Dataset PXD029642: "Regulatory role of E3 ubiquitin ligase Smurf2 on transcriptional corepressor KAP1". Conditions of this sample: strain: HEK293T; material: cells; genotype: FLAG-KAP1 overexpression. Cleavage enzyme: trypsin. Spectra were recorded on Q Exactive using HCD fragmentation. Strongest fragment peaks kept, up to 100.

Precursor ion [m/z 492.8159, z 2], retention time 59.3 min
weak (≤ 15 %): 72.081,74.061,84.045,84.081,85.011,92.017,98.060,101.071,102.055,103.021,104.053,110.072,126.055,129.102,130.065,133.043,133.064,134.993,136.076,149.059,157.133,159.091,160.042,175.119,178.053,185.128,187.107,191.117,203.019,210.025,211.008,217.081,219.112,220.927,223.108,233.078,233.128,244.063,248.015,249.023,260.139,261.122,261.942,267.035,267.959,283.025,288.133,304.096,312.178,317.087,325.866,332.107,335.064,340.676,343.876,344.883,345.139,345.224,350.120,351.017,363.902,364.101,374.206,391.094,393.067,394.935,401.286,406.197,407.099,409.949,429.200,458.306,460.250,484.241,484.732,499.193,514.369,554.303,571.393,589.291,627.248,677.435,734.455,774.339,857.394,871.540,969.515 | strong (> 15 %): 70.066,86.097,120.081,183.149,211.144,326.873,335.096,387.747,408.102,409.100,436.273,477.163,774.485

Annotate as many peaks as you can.
y1 +R at 175.119 | y3 +IL at 401.286 | y4 +I at 514.369 | y5 +Y at 677.435 | y6 +P at 774.485 | y6++ at 387.747 | y7 +P at 871.540 | y7++ at 436.273 | b2 +LP at 211.144 | a2 at 183.149 | int. PY-CO at 233.128 | int. PY at 261.122 | int. PYI at 374.206 | P immonium at 70.066 | L/I immonium at 86.097 | Y immonium at 136.076

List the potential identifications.
LPPYIILR
Probability correct: 0.99